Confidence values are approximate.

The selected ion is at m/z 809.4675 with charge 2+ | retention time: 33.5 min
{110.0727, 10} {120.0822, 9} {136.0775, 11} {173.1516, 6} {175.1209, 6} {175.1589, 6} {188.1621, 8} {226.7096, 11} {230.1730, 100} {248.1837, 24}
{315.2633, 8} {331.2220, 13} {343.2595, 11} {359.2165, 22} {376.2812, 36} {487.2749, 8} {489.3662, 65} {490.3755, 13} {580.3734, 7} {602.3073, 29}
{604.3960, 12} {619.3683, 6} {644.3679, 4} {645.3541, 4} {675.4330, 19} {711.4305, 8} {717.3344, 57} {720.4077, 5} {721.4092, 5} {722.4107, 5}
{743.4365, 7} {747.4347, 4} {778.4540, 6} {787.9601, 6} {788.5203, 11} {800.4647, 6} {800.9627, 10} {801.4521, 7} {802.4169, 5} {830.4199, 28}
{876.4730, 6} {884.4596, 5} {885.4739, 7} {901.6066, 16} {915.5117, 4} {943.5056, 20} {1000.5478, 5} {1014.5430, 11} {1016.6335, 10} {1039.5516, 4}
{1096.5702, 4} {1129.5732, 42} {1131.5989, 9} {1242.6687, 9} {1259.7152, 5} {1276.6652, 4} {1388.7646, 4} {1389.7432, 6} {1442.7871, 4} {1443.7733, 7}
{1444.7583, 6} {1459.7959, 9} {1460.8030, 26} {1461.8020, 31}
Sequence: [TMT6plex]-EQDDLLADLK[TMT6plex], confident, 99%
Mods: a TMT 6/10/11-plex tag on the N-terminus and a TMT 6/10/11-plex tag on K10 | Elemental formula: C65[13C]8H122N14[15N]2O24 | Backbone bonds with an ion: 9 of 9 | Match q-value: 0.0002 | Neutral mass: 1616.920 Da | Stretches of unproven order: none
Labelled peaks:
230.1730: cleaved tag
331.2220: a1
359.2165: b1
376.2812: y1
487.2749: b2
489.3662: y2
490.3755: y2 M+1
602.3073: b3
604.3960: y3
675.4330: y4
717.3344: b4
788.5203: y5
800.4647: precursor-H2O++
800.9627: precursor-NH3++
801.4521: precursor-NH3++ M+1
802.4169: a5
830.4199: b5
901.6066: y6
915.5117: a6
943.5056: b6
1014.5430: b7
1016.6335: y7
1129.5732: b8
1242.6687: b9
1259.7152: y9
Likely also present: [TMT6plex]-LFEQEYGFK[TMT6plex], charge 2, m/z 809.96; its peaks: y3 580.3734, b3 619.3683, y4 743.4365, b4 747.4347, b5 876.4730, y6 1000.5478, b6 1039.5516, b7 1096.5702, y8 1276.6652

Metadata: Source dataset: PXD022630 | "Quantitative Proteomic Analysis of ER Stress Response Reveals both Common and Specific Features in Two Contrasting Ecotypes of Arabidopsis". Sample origin: Arabidopsis thaliana. Recorded for this sample: material: whole seedlings. The sample was digested using trypsin. The instrument was Q Exactive, and the fragmentation method was HCD.